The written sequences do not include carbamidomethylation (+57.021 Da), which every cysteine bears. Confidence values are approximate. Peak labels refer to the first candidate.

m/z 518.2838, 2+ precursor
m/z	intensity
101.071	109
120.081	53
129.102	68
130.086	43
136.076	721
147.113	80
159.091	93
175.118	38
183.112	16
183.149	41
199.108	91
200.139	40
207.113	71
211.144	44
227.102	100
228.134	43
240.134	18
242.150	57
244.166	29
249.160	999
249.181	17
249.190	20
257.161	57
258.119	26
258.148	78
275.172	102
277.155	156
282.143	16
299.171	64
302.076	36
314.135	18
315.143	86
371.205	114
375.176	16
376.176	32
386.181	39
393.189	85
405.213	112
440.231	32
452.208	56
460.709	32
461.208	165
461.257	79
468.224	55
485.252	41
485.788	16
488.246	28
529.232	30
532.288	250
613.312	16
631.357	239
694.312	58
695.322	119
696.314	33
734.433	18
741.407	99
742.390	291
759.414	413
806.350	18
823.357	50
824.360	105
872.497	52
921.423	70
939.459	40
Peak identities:
imm(Q): 101.071
y1-H2O: 129.102
y1-NH3: 130.086
imm(Y): 136.076
y1: 147.113
imm(W): 159.091
internal-QV-CO: 200.139
internal-QV: 228.134
internal-IQ: 242.150
a2: 249.160
y2-H2O: 257.161
y2-NH3: 258.148
y2: 275.172
b2: 277.155
internal-QVA: 299.171
internal-WQ: 315.143
internal-AWQ: 386.181
b3: 405.213
internal-QVAW: 485.252
y4: 532.288
y5: 631.357
y6-NH3: 742.390
y6: 759.414
y7: 872.497
ID: YIQVAWQK [0.99]
Theoretical neutral mass: 1034.5549 Da
Share of listed intensity explained: 68%
Cleavages seen: 6 of 7
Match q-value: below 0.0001
Order not shown by the fragments: A5-W6

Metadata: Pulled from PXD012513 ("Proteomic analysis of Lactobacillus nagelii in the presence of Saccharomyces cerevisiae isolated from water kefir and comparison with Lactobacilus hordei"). Experimental condition: organism: Liquorilactobacillus hordei; strain: TMW 1.1822; material: whole culture cells; treatment: none (single culture); time: 10 hour; medium: water kefir medium. Cleavage enzyme: trypsin. The fragmentation method was HCD, and the measurements were made on Q Exactive HF.